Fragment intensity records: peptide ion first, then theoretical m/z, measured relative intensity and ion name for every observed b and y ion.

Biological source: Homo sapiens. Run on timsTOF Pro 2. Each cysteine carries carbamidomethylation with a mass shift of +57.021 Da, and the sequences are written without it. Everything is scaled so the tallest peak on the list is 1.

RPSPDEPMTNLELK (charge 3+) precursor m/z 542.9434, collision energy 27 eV
mz[254.16]=0.13 "b2"
mz[341.19]=0.20 "b3"
mz[341.66]=0.16 "b6^2"
mz[389.24]=0.18 "y3"
mz[390.19]=0.18 "b7^2"
mz[473.26]=0.20 "y8^2"
mz[506.23]=0.17 "b9^2"
mz[553.27]=0.46 "b5"
mz[616.37]=0.18 "y5"
mz[682.32]=1.00 "b6"
mz[684.32]=0.09 "b12^2"
mz[687.33]=0.09 "y12^2"
mz[717.41]=0.14 "y6"
mz[779.37]=0.07 "b7"
mz[848.45]=0.32 "y7"
mz[910.41]=0.19 "b8"
mz[945.51]=0.11 "y8"
mz[1074.55]=0.16 "y9"

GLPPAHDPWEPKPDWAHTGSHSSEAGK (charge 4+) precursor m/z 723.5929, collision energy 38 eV
mz[480.72]=0.68 "y10^2"
mz[491.25]=0.67 "y5"
mz[549.25]=0.75 "y11^2"
mz[677.81]=0.52 "y13^2"
mz[688.34]=0.78 "b7"
mz[715.34]=0.76 "y7"
mz[783.85]=1.00 "y15^2"
mz[802.37]=0.31 "y8"
mz[859.39]=0.30 "y9"
mz[896.42]=0.51 "y17^2"
mz[897.93]=0.52 "b16^2"

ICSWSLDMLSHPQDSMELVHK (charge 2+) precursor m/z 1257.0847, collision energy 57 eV
mz[284.17]=0.36 "y2"
mz[361.15]=0.48 "b3"
mz[496.32]=1.00 "y4"
mz[634.27]=0.44 "b5"
mz[747.35]=0.62 "b6"
mz[843.44]=0.65 "y7"
mz[862.38]=0.40 "b7"
mz[993.42]=0.55 "b8"
mz[1183.58]=0.38 "y10"
mz[1193.53]=0.40 "b10"
mz[1330.59]=0.58 "b11"
mz[1407.67]=0.25 "y12"
mz[1520.75]=0.64 "y13"
mz[1555.70]=0.51 "b13"